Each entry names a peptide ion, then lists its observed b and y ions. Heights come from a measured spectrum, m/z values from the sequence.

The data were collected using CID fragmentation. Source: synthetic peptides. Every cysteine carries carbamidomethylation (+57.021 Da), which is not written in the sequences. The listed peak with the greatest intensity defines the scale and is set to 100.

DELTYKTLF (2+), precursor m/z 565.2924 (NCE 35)
166.086 20 y1
245.077 30 b2
279.170 8 y2
358.161 15 b3
380.218 5 y3
426.211 1 b7(2+)
443.258 7 y7(2+)
459.209 30 b4
482.753 31 b8(2+)
508.313 22 y4
622.272 9 b5
671.376 55 y5
750.367 10 b6
772.424 52 y6
851.415 17 b7
885.508 31 y7
964.499 100 b8

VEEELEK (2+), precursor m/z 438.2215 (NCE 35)
147.113 2 y1
229.118 41 b2
276.155 2 y2
358.161 3 b3
389.239 4 y3
487.203 2 b4
518.282 8 y4
600.288 2 b5
647.325 100 y5
729.330 3 b6
776.367 32 y6

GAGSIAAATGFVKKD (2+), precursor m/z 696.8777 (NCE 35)
262.140 21 y2
273.119 4 b4
386.203 6 b5
390.235 24 y3
397.724 1 y7(2+)
457.241 6 b6
468.761 4 y9(2+)
489.303 13 y4
504.280 4 y10(2+)
528.278 10 b7
560.822 35 y11(2+)
599.315 5 b8
604.338 18 y12(2+)
630.359 10 b14(2+)
632.848 59 y13(2+)
636.372 9 y5
668.367 22 y14(2+)
757.384 2 b10
794.441 42 y7
865.478 55 y8
904.452 11 b11
936.515 74 y9
1003.521 30 b12
1007.552 100 y10
1120.636 16 y11
1131.616 22 b13
1207.668 1 y12
1264.690 3 y13

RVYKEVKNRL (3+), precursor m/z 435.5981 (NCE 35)
128.592 8 b2(2+)
256.177 2 b2
265.674 10 y4(2+)
274.171 2 b4(2+)
315.208 100 y5(2+)
338.692 27 b5(2+)
379.730 8 y6(2+)
388.227 14 b6(2+)
402.246 47 y3
419.240 24 b3
452.274 8 b7(2+)
525.309 4 y8(2+)
530.341 51 y4
547.335 39 b4
574.843 4 y9(2+)
587.346 2 b9(2+)
629.409 29 y5
676.378 39 b5
758.452 8 y6
775.446 6 b6

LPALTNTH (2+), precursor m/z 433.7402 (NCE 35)
156.077 3 y1
211.144 8 b2
282.181 6 b3
371.167 2 y3
377.198 100 y7(2+)
395.265 5 b4
472.215 12 y4
496.313 1 b5
585.299 9 y5
656.336 25 y6
711.404 2 b7
753.389 6 y7

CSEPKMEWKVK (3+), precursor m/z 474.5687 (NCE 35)
147.113 10 y1
187.642 2 y3(2+)
246.181 10 y2
248.070 19 b2
280.681 17 y4(2+)
301.634 8 b5(2+)
345.203 15 y5(2+)
367.154 4 b6(2+)
374.276 15 y3
377.113 35 b3
410.723 25 y6(2+)
431.675 23 b7(2+)
523.297 100 y8(2+)
560.355 37 y4
587.818 37 y9(2+)
588.762 15 b9(2+)
602.260 21 b5
631.334 46 y10(2+)
638.297 23 b10(2+)
689.398 17 y5
733.301 4 b6
820.439 15 y6
862.343 8 b7
1048.423 2 b8

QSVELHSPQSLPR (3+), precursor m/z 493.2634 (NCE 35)
272.172 12 y2
349.203 39 y6(2+)
385.256 6 y3
392.719 21 y7(2+)
439.722 6 b8(2+)
461.249 33 y8(2+)
472.288 33 y4
517.791 100 y9(2+)
582.312 39 y10(2+)
600.346 6 y5
631.846 15 y11(2+)
675.362 91 y12(2+)
697.399 21 y6
784.431 9 y7

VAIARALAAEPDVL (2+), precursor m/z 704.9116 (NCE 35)
231.170 2 y2
284.197 2 b3
443.250 63 y4
483.790 3 b10(2+)
511.335 2 b5
532.317 1 b11(2+)
572.293 30 y5
582.372 6 b6
589.830 12 b12(2+)
619.859 2 y12(2+)
639.364 93 b13(2+)
643.330 16 y6
655.377 1 y13(2+)
695.456 27 b7
714.367 5 y7
766.493 28 b8
827.451 2 y8
837.531 64 b9
898.488 2 y9
966.573 100 b10
1054.589 1 y10
1125.626 2 y11
1178.653 4 b12

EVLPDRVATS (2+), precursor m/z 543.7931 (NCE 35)
207.098 13 y2
229.118 21 b2
278.135 2 y3
324.669 14 y6(2+)
342.202 22 b3
355.695 1 b6(2+)
373.196 44 y7(2+)
377.203 3 y4
429.738 40 y8(2+)
439.255 2 b4
440.748 3 b8(2+)
479.272 6 y9(2+)
491.272 35 b9(2+)
533.304 8 y5
554.282 1 b5
648.331 4 y6
710.383 3 b6
745.384 100 y7
809.452 4 b7
858.468 19 y8
880.489 15 b8

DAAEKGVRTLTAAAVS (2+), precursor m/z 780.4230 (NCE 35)
258.108 1 b3
387.151 3 b4
414.222 2 b8(2+)
515.246 2 b5
519.277 1 y6
572.267 4 b6
587.351 2 y12(2+)
607.330 11 b12(2+)
632.361 2 y7
642.849 21 b13(2+)
651.872 2 y13(2+)
671.336 10 b7
678.367 64 b14(2+)
687.391 3 y14(2+)
722.910 12 y15(2+)
727.902 100 b15(2+)
733.409 7 y8
827.437 7 b8
889.510 5 y9
928.485 2 b9
988.579 4 y10
1041.569 6 b10
1045.600 7 y11
1142.616 3 b11
1173.695 2 y12
1213.654 3 b12
1284.691 3 b13
1355.728 3 b14

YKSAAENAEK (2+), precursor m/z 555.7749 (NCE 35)
276.155 1 y2
292.166 22 b2
379.198 5 b3
450.235 2 b4
461.235 5 y4
474.243 4 y9(2+)
521.272 3 b5
590.278 2 y5
650.314 3 b6
661.315 10 y6
732.352 12 y7
819.384 100 y8
835.394 2 b8
964.437 6 b9

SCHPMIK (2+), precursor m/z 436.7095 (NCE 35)
147.113 9 y1
248.070 26 b2
260.197 8 y2
313.178 28 y5(2+)
363.657 1 b6(2+)
385.129 35 b3
391.237 15 y3
393.193 19 y6(2+)
482.182 2 b4
488.290 99 y4
613.222 11 b5
625.349 100 y5
726.306 39 b6

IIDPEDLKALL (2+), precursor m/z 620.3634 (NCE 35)
227.175 21 b2
245.186 5 y2
279.205 1 y5(2+)
316.223 2 y3
342.202 41 b3
439.255 2 b4
444.318 9 y4
449.766 21 y8(2+)
462.755 4 b8(2+)
498.274 17 b9(2+)
507.279 55 y9(2+)
554.816 93 b10(2+)
557.402 8 y5
563.821 24 y10(2+)
568.298 12 b5
672.429 6 y6
683.325 11 b6
796.409 10 b7
801.472 3 y7
898.524 87 y8
924.504 4 b8
995.541 21 b9
1013.551 100 y9
1108.625 9 b10
1126.635 4 y10